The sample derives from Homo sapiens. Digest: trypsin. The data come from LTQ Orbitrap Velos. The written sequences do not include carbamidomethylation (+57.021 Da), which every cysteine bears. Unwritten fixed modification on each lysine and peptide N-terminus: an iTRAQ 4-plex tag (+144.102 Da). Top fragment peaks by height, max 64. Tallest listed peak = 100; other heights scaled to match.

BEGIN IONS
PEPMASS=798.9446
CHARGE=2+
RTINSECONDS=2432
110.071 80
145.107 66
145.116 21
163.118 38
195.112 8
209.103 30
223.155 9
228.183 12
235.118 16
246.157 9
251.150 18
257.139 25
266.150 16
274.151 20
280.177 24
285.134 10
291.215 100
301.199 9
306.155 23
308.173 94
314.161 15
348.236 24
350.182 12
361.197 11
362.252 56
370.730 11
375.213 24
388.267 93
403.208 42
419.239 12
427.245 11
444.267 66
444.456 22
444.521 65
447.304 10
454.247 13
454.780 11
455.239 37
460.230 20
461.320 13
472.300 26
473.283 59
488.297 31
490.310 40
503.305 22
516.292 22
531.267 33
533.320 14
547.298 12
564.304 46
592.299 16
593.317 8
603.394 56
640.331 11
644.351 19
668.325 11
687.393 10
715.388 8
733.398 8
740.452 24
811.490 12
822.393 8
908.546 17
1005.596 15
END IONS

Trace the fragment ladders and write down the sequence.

From precursor m/z 798.9446 and charge 2+, the neutral mass comes to 1595.875 Da.

y-ion ladder, read starting at the C-terminus, from H2O plus a proton (19.018):
y1 291.215: +272.197 = K(+144.10)
y2 362.252: +71.037 = A
y3 490.310: +128.058 = Q
y4 603.394: +113.084 = L/I
y5 740.452: +137.058 = H
y6 811.490: +71.038 = A
y7 908.546: +97.056 = P
y8 1005.596: +97.050 = P
Last y ion to whole peptide (MH+): 591.29 = an unread stretch

We read the b series from the N-terminus, starting from a proton (1.007):
b1 308.173: +307.166 = Y with the terminal +144.10
b2 455.239: +147.066 = F
b3 592.299: +137.060 = H

Spectrum assigned to YFHPPAHLQAK (calc. 1595.882 Da). The masses do not tell L from I, so that choice is not read from the ladders.

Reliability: confident
Assigned peaks: y1 = 291.215; y2 = 362.252; y3 = 490.310; y4 = 603.394; y5 = 740.452; y5^2 = 370.730; y6 = 811.490; y7 = 908.546; y8 = 1005.596; y8^2 = 503.305; b1 = 308.173; b2 = 455.239; b3 = 592.299; y3-H2O = 472.300; y3-NH3 = 473.283; a1 = 280.177; a2 = 427.245; a3 = 564.304; internal PP = 195.112; internal AH = 209.103; internal HL-CO = 223.155; internal HP = 235.118; internal HL = 251.150; internal FH-CO = 257.139; internal PPA = 266.150; internal FH = 285.134; internal PAH = 306.155; internal HPPA = 403.208; internal PAHL = 419.239; internal PPAHL = 516.292; internal PAHLQ = 547.298; internal PPAHLQ = 644.351; H immonium = 110.071; cleaved tag = 145.107